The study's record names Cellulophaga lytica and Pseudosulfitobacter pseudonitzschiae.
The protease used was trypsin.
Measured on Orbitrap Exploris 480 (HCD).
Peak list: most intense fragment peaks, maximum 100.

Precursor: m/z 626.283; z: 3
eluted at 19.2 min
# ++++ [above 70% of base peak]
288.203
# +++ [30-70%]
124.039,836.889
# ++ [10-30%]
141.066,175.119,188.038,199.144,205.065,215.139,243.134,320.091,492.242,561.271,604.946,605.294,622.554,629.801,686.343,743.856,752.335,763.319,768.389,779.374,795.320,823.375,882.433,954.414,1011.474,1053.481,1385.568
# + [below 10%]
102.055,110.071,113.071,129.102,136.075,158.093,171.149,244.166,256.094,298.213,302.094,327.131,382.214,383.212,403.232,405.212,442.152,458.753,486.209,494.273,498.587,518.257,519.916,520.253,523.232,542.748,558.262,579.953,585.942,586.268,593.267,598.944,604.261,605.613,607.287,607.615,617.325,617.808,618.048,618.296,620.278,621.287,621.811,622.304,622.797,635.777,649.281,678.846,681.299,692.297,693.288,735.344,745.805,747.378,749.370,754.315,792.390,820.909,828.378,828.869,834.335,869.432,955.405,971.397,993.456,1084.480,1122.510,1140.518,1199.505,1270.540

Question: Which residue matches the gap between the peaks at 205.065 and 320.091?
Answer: They sit 115.026 apart, and that matches aspartate (D) (residue mass 115.027).

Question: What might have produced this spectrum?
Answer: GM(ox)DADLHANFRDDDIR 99%

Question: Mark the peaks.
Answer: 175.12: y1 | 288.20: y2 | 403.23: y3 | 518.26: y4 | 561.27: y9^2+ | 629.80: y10^2+ | 686.34: y11^2+ | 743.86: y12^2+ | 779.37: y13^2+ | 519.92: y13^3+ | 836.89: y14^2+ | 558.26: y14^3+ | 205.07: b2 | 320.09: b3 | 795.32: b14^2+ | 158.09: y1-NH3 | 621.29: y10-NH3^2+ | 735.34: y12-NH3^2+ | 828.38: y14-NH3^2+ | 141.07: b2-CH4SO | 256.09: b3-CH4SO | 327.13: b4-CH4SO | 692.30: b7-CH4SO | 604.95: prec-CH4SO^3+ | 620.28: prec-H2O^3+ | 110.07: immonium H | 520.25: y13^3+ isotope